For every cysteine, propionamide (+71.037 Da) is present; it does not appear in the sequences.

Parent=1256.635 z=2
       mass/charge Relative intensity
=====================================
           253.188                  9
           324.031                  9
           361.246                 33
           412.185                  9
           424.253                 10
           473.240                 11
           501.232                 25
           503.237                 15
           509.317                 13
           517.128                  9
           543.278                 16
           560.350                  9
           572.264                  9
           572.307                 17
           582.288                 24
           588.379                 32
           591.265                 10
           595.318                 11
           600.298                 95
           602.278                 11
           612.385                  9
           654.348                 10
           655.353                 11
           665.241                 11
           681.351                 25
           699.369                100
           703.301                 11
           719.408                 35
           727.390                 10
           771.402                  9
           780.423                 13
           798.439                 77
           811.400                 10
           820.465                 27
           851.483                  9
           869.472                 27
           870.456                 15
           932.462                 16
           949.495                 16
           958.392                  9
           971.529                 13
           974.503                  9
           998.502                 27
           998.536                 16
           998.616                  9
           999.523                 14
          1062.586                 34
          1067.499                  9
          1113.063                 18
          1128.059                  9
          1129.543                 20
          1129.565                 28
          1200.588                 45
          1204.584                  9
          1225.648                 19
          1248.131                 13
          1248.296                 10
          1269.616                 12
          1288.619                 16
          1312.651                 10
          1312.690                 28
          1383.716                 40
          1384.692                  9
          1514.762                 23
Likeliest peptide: DGVSAAVVVAEMASYLETMNITLK
How sure: 99%
Monoisotopic mass: 2511.2601 Da | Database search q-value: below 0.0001 | Observed mass: 2511.255 Da
Fragment annotation:
y3	361.25
y5	588.38
y6	719.41
y7	820.47
y8	949.50
y9	1062.59
y10	1225.65
y11	1312.69
y12	1383.72
y13	1514.76
b6	501.23
b7	600.30
b8	699.37
b9	798.44
b10	869.47
b11	998.50
b12	1129.57
b13	1200.59
y8-NH3	932.46
b5-H2O	412.19
b7-H2O	582.29
b8-H2O	681.35
b9-H2O	780.42
b14-H2O	1269.62
a7	572.31
precursor-NH3++	1248.13

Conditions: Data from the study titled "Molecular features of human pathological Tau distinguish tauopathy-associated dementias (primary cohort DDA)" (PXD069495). Sample species: Homo sapiens. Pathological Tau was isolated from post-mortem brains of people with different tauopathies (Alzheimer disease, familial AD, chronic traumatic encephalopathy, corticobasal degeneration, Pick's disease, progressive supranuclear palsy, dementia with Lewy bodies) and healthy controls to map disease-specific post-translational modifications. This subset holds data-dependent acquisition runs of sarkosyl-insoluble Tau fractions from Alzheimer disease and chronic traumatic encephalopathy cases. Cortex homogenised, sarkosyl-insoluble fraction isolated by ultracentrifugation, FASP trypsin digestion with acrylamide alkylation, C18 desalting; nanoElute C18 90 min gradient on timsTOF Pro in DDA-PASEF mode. The sample: material: cerebral cortex; clinical group: chronic traumatic encephalopathy; extract: sarkosyl-insoluble fraction. Protein digestion was performed with trypsin. The instrument was timsTOF Pro.